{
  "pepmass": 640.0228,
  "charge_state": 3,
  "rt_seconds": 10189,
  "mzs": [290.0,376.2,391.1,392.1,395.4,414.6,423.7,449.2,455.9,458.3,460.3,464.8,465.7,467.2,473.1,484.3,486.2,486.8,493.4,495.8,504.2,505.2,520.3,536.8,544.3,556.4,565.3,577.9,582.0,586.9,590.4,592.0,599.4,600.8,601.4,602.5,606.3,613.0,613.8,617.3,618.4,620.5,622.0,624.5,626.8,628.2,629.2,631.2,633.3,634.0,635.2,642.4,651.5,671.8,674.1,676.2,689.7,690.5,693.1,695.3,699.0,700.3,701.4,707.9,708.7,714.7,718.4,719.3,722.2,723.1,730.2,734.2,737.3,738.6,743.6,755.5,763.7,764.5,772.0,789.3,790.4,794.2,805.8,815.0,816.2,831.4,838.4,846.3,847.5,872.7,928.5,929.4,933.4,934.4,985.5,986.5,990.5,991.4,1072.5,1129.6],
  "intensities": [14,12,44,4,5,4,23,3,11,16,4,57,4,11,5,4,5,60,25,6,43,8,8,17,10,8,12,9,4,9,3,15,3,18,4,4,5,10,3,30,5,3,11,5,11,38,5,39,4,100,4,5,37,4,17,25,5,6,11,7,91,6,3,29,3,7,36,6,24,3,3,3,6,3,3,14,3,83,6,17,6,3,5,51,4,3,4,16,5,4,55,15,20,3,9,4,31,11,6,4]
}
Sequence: [TMT6plex]-VMTDLGSGPITLLTDR, probability 99%
Modifications: a TMT 6/10/11-plex tag on the N-terminus | Matched intensity: 75% | Bond coverage: 12 of 15 | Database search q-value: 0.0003 | Source protein: Laminin subunit alpha-1 (LAMA1, P25391)
Ion assignments:
mz,ion
290.0,y2
391.1,y3
392.1,y3 iso1
423.7,b6(2+)
455.9,y8-H2O(2+)
460.3,b2
464.8,y8(2+)
486.8,b8-H2O(2+)
493.4,y9(2+)
504.2,y4
505.2,y4 iso1
536.8,y10(2+)
544.3,b9(2+)
556.4,y11-H2O(2+)
565.3,y11(2+)
592.0,b10-H2O(2+)
600.8,b10(2+)
613.0,y12-H2O(2+)
617.3,y5
618.4,y5 iso1
622.0,y12(2+)
634.0,prec-H2O(3+)
651.5,b11(2+)
676.2,b4
699.0,b12-H2O(2+)
700.3,y6-H2O
701.4,y6-H2O iso1
707.9,b12(2+)
718.4,y6
719.3,y6 iso1
755.5,b13-H2O(2+)
764.5,b13(2+)
789.3,b5
790.4,b5 iso1
815.0,b14(2+)
831.4,y7
846.3,b6
847.5,b6 iso1
928.5,y8
929.4,y8 iso1
933.4,b7
934.4,b7 iso1
985.5,y9
986.5,y9 iso1
990.5,b8
991.4,b8 iso1
1072.5,y10
1129.6,y11

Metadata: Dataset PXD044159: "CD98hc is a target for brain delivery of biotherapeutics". Sample from Homo sapiens. Proteolysis: trypsin. The mass spectrometer used was Orbitrap Fusion, with CID as the fragmentation method. Fragment tolerance: 0.5 m/z.